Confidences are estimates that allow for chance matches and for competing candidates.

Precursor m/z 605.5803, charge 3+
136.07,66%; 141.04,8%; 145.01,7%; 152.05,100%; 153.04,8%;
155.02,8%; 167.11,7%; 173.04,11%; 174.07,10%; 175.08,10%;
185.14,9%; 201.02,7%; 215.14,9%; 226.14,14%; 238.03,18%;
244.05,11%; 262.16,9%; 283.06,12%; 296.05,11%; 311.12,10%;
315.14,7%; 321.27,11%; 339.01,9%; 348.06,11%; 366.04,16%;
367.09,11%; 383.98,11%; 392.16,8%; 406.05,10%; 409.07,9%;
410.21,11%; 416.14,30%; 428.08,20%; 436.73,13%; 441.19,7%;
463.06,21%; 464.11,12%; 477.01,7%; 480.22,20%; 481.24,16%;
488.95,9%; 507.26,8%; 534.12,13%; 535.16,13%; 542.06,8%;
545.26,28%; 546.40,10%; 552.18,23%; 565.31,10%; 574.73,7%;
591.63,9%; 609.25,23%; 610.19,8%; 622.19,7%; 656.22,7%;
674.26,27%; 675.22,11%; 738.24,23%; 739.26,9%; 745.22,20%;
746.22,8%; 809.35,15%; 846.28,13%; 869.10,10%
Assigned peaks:
175.08 y1
226.14 b2-H2O
244.05 b2
262.16 y2
315.14 b3
392.16 y3-NH3
409.07 y3
480.22 y4
552.18 b6-H3PO4
609.25 y5
610.19 y5 M+1
622.19 a6
738.24 y6
739.26 y6 M+1
809.35 y7
Best hit: ENAS(ph)PAPGTTAEEAM(ox)SR [75%] / ENASPAPGT(ph)TAEEAM(ox)SR [15%] / ENASPAPGTT(ph)AEEAM(ox)SR [10%]
Organism: Mus musculus
Precursor neutral mass: 1813.719 Da

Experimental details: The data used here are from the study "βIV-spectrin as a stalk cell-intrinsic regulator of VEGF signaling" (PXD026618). organism=Mus musculus. Experimental condition: material: endothelial cells; extract: phosphopeptide enrichment, TiO2. Tandem mass spectra were obtained on Orbitrap Fusion Lumos. Fragments were measured at unit resolution, so match them within 0.5 m/z.